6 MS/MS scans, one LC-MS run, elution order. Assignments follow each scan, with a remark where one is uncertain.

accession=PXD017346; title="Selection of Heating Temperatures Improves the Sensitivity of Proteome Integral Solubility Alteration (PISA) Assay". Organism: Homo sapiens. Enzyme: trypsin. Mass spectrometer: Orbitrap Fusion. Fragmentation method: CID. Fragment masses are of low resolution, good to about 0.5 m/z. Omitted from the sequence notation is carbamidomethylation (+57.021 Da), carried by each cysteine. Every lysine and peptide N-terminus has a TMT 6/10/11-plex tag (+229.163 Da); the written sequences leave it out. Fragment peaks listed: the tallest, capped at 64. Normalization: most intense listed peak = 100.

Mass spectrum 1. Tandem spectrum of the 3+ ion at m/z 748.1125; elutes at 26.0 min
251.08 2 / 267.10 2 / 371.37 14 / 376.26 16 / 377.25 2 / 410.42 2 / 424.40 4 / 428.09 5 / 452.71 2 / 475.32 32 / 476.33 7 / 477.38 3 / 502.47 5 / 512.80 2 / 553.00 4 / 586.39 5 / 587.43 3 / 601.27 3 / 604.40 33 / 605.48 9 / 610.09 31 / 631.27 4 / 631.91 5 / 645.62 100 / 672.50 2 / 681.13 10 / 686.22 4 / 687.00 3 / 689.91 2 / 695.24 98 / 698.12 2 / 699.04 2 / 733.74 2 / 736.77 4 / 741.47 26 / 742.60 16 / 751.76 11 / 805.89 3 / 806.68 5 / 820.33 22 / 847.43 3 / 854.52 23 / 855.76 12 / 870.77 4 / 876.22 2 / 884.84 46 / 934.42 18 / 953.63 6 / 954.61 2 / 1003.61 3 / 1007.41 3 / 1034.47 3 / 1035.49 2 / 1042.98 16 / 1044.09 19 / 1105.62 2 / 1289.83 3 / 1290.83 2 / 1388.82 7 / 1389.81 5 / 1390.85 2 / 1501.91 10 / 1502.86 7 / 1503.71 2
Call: KMEGVTNAVLHEVK (99%)
Fragment ions: 376.26 -> y1 | 475.32 -> y2 | 604.40 -> y3 | 741.47 -> y4 | 371.37 -> y4++ | 854.52 -> y5 | 953.63 -> y6 | 512.80 -> y7++ | 847.43 -> b3 | 424.40 -> b3++ | 1003.61 -> b5 | 502.47 -> b5++ | 610.09 -> b7++ | 1289.83 -> b8 | 645.62 -> b8++ | 1388.82 -> b9 | 695.24 -> b9++ | 1501.91 -> b10 | 751.76 -> b10++ | 820.33 -> b11++ | 884.84 -> b12++ | 934.42 -> b13++ | 586.39 -> y3-H2O | 377.25 -> y1 isotope | 476.33 -> y2 isotope | 605.48 -> y3 isotope | 742.60 -> y4 isotope | 954.61 -> y6 isotope | 1290.83 -> b8 isotope | 1389.81 -> b9 isotope | 1502.86 -> b10 isotope

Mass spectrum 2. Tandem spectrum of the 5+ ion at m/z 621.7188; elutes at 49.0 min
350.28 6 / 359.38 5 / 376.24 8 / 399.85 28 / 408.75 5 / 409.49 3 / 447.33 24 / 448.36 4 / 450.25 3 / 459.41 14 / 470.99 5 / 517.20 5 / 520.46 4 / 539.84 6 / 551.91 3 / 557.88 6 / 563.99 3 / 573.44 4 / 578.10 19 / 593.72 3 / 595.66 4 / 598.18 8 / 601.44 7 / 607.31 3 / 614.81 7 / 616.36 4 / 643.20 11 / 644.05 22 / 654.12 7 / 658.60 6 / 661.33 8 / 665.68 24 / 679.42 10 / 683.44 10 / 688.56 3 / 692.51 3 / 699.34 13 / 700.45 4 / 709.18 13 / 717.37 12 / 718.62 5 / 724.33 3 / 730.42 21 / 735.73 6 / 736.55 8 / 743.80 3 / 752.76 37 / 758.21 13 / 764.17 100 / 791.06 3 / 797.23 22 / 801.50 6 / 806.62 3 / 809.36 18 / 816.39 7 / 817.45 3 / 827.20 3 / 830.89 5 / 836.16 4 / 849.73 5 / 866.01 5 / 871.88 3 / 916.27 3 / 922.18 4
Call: DGDVTVTNDGATILSMMDVDHQIAK (99%)
Fragment ions: 376.24 -> y1 | 447.33 -> y2 | 578.10 -> y8++ | 709.18 -> y10++ | 752.76 -> y11++ | 809.36 -> y12++ | 730.42 -> y18+++ | 764.17 -> y19+++ | 517.20 -> b3 | 616.36 -> b4 | 717.37 -> b5 | 816.39 -> b6 | 598.18 -> b4-H2O | 699.34 -> b5-H2O | 679.42 -> b12-H2O++ | 448.36 -> y2 isotope | 700.45 -> b5-H2O isotope | 817.45 -> b6 isotope

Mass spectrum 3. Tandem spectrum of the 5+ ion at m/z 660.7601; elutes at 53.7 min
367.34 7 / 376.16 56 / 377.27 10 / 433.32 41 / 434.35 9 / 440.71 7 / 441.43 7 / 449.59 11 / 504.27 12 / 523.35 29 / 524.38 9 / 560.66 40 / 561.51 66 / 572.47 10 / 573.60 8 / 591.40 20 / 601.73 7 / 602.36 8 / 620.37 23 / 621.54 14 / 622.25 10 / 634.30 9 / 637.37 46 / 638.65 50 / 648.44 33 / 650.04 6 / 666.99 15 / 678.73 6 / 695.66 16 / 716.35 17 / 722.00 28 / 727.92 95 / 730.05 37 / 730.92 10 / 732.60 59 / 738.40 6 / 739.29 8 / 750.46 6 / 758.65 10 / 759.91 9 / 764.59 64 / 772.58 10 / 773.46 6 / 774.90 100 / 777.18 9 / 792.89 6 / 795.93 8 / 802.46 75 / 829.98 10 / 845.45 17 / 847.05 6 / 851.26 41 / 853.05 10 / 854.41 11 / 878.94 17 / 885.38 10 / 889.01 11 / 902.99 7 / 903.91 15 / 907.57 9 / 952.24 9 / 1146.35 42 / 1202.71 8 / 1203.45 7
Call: TFIGPGGNM[Oxidation]PGYLRPETAQGIFLNFK (90%)
Fragment ions: 376.16 -> y1 | 523.35 -> y2 | 637.37 -> y3 | 750.46 -> y4 | 903.91 -> y23+++ | 591.40 -> b3 | 648.44 -> b4 | 802.46 -> b6 | 854.41 -> b14++ | 620.37 -> y3-NH3 or a4 | 377.27 -> y1 isotope | 524.38 -> y2 isotope

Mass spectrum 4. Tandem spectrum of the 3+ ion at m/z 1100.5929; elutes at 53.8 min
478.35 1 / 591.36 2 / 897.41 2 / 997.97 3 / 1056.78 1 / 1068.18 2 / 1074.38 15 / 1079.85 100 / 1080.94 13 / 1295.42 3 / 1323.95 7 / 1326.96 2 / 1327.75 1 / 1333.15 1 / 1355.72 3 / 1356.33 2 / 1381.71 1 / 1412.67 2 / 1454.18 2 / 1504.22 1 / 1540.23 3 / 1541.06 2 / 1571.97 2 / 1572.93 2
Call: TFIGPGGNM[Oxidation]PGYLRPETAQGIFLNFK (60%)
Fragment ions: 478.35 -> b2 | 591.36 -> b3

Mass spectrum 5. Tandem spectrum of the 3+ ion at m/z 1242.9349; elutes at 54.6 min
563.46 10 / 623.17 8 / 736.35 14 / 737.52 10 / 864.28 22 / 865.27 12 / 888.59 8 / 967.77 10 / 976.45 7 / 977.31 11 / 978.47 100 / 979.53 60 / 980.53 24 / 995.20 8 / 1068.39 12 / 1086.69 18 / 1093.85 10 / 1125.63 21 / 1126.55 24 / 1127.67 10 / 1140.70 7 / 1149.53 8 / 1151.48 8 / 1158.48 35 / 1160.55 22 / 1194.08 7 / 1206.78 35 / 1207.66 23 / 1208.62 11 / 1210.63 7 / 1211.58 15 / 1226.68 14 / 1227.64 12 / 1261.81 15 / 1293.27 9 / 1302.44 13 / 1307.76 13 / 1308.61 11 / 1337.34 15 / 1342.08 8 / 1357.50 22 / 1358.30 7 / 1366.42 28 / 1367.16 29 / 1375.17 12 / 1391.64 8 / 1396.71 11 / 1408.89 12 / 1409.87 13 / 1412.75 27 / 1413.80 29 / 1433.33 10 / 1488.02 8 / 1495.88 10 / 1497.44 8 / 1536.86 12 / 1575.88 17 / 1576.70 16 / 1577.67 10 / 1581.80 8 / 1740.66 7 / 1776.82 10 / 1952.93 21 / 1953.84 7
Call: DFMIQGGDITTGDGTGGVSIYGETFPDENFK (90%)
Fragment ions: 1125.63 -> y7 | 563.46 -> y7++ | 1226.68 -> y8 | 1412.75 -> y10 | 1575.88 -> y11 | 888.59 -> y13++ | 995.20 -> y16++ | 1160.55 -> y20++ | 1210.63 -> y21++ | 623.17 -> b3 | 736.35 -> b4 | 1206.78 -> b9 | 1307.76 -> b10 | 1408.89 -> b11 | 976.45 -> b18++ | 1158.48 -> b21++ | 1391.64 -> b11-NH3 | 967.77 -> b18-H2O++ | 1536.86 -> b28-H2O++ | 978.47 -> y6 or b7 | 1366.42 -> b25-H2O++ or y24-H2O++ | 1375.17 -> y24++ or b25++ | 1207.66 -> b9 isotope | 1227.64 -> y8 isotope | 1308.61 -> b10 isotope | 1409.87 -> b11 isotope | 1413.80 -> y10 isotope | 1576.70 -> y11 isotope

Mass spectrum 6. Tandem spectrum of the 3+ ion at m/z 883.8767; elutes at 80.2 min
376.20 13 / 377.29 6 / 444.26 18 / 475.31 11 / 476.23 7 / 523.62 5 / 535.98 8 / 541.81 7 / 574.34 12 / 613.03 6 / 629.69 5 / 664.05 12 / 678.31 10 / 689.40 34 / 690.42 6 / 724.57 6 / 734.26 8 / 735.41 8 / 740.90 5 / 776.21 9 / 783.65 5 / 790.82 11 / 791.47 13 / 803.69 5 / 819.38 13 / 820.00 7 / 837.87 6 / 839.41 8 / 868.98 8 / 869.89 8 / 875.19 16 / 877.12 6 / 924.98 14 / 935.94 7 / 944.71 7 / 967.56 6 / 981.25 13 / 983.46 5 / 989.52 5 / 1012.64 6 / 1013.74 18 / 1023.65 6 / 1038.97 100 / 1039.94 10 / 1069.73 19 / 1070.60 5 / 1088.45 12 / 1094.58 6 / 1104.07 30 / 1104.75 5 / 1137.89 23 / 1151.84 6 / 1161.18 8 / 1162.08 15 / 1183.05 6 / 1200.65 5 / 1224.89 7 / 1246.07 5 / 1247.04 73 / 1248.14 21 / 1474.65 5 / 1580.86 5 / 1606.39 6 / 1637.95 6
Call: VDCTALRPVLILGPLLDVVK (99%)
Fragment ions: 376.20 -> y1 | 475.31 -> y2 | 574.34 -> y3 | 689.40 -> y4 | 1012.64 -> y7 | 1069.73 -> y8 | 1023.65 -> y17++ | 1104.07 -> y18++ | 1161.18 -> y19++ | 444.26 -> b2 | 776.21 -> b5 | 678.31 -> b10++ | 734.26 -> b11++ | 1580.86 -> b12 | 791.47 -> b12++ | 1637.95 -> b13 | 819.38 -> b13++ | 924.98 -> b15++ | 981.25 -> b16++ | 1038.97 -> b17++ | 1088.45 -> b18++ | 1137.89 -> b19++ | 690.42 -> y4 isotope | 1070.60 -> y8 isotope